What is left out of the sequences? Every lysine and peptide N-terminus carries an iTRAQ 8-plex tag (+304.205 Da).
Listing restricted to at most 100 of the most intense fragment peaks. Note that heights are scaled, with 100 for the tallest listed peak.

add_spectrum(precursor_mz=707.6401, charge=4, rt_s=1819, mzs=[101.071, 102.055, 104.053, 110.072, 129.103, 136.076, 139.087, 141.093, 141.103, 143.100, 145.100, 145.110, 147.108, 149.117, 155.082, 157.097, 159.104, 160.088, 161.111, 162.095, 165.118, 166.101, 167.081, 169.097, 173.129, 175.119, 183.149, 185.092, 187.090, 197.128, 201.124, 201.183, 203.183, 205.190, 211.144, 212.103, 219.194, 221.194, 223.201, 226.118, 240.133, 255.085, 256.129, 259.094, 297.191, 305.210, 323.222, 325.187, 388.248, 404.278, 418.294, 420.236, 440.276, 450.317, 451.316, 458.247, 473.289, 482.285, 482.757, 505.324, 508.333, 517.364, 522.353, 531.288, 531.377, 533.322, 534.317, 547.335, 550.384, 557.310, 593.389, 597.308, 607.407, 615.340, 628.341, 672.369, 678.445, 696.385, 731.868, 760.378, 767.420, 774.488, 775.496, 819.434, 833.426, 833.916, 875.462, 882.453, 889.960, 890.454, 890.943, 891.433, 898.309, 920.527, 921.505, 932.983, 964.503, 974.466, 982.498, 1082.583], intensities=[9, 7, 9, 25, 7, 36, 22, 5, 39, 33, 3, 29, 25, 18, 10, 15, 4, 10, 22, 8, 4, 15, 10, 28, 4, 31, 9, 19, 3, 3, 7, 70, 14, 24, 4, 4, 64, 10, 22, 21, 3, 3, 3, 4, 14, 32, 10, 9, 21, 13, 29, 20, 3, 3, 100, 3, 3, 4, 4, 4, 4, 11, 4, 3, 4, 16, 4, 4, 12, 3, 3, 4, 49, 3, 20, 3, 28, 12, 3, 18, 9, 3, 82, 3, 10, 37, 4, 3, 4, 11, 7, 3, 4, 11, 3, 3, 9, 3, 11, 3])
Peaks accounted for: 451.32 is y1 +K, 550.38 is y2 +V, 607.41 is y3 +G, 678.45 is y4 +A, 775.50 is y5 +P, 388.25 is y5 2+, 418.29 is b1 +L, 547.34 is b2 +Q[+0.9840], 731.87 is b10 2+, 760.38 is b11 2+ +G, 833.92 is b12 2+ +F, 890.45 is b13 2+ +I, 982.50 is b15-H2O 2+, 226.12 is int. PAG, 240.13 is int. APA, 325.19 is int. PAGV, 102.06 is E immonium, 305.21 is whole tag
Sequence: LQ[+0.9840]ESEADRVEGFITTAPAGVK
ID confidence: probable
Mods: deamidation on Q2; Monoisotopic mass: 2826.5225 Da; Share of listed intensity explained: 34%; Bonds covered: 11 of 20; Organism: Acanthochromis polyacanthus; Order taken from the database: E3-E10, T14-A16

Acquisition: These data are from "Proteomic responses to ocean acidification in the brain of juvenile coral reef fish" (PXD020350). The biological source of the sample is Acanthochromis polyacanthus. Recorded for this sample: material: whole brain; time: juvenile, 5 weeks old; extract: protein, tryptic peptides, SCX fractionated; mixed channels: control and elevated CO2 (short-term, long-term, inter-generational) for sensitive and tolerant parental phenotypes. The enzyme used for digestion was trypsin. The mass spectrometer used for acquisition was Q Exactive HF.